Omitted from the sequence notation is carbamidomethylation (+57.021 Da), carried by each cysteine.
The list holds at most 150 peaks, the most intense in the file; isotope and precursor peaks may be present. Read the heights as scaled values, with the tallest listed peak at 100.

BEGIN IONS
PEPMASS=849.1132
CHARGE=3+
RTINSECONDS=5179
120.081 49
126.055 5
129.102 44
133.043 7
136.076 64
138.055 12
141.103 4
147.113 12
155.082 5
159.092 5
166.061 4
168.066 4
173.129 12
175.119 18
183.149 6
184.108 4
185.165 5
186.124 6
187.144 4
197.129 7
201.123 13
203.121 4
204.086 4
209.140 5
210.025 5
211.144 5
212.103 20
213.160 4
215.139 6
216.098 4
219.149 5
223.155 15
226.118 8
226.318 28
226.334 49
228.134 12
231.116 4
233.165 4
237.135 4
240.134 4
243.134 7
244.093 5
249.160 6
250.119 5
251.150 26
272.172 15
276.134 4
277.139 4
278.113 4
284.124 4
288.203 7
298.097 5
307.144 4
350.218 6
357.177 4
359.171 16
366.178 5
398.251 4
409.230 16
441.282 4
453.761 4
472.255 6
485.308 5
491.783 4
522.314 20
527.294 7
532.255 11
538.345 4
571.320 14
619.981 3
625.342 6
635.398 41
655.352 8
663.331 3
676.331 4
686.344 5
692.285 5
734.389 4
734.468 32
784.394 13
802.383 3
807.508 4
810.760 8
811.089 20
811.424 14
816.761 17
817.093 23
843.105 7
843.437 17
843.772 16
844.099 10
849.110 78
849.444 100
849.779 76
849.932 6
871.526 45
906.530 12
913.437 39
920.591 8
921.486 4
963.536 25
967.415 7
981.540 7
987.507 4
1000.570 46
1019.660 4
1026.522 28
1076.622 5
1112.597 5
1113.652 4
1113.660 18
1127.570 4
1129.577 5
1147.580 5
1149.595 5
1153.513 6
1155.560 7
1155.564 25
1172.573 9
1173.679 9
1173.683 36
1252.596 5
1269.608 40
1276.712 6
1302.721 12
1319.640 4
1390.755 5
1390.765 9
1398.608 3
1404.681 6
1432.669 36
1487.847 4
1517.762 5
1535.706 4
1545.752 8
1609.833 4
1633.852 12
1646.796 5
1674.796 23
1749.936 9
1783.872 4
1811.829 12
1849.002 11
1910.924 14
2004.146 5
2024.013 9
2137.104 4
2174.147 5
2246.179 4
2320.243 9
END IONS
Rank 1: RLQEQEELENYIEHVLLHRP (99%)
PTMs: none
Monoisotopic mass: 2544.3085 Da
Error: +3.6 ppm
Share of listed intensity explained: 53%
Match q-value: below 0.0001
Protein's organism: Rattus norvegicus
Residues the ladder does not order: R1-Q3, R19-P20
Interpreted peaks: [(849.444, "precursor+++ isotope"), (849.110, "precursor+++"), (849.779, "precursor+++ 2nd isotope"), (136.076, "immonium Y"), (1000.570, "y8"), (871.526, "y7"), (635.398, "y5"), (1269.608, "b10"), (913.437, "b7"), (1432.669, "b11"), (734.468, "y6"), (1026.522, "b8"), (251.150, "int LH"), (1155.564, "b9"), (1674.796, "b13"), (522.314, "y4"), (1113.660, "y9"), (843.437, "precursor-NH3+++"), (409.230, "y3"), (843.772, "precursor-NH3+++ isotope"), (272.172, "y2"), (223.155, "int LH-CO"), (1910.924, "b15"), (784.394, "b6"), (844.099, "precursor-NH3+++ 2nd isotope"), (2024.013, "b16"), (1545.752, "b12"), (655.352, "b5"), (527.294, "b4"), (243.134, "int EL"), (843.105, "precursor-H2O+++"), (215.139, "int EL-CO"), (350.218, "int HVL"), (1404.681, "a11"), (1276.712, "y10"), (250.119, "int NY-CO"), (1646.796, "a13"), (366.178, "int EHV"), (209.140, "int HV-CO"), (1517.762, "a12"), (244.093, "int EN"), (1390.755, "y11"), (185.165, "int VL-CO"), (1127.570, "a9"), (237.135, "int HV"), (398.251, "b3"), (216.098, "int EN-CO"), (491.783, "y8-H2O++"), (213.160, "int VL"), (2137.104, "b17"), (278.113, "int NY"), (357.177, "int LEN")]

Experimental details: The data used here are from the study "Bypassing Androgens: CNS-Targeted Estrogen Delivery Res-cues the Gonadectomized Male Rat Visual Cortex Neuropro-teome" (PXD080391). The sample originates from Rattus norvegicus. Sample details: strain: Brown Norway; material: visual cortex; treatment: orchiectomy. Cleavage enzyme: trypsin. Tandem mass spectra were obtained on Orbitrap Exploris 480.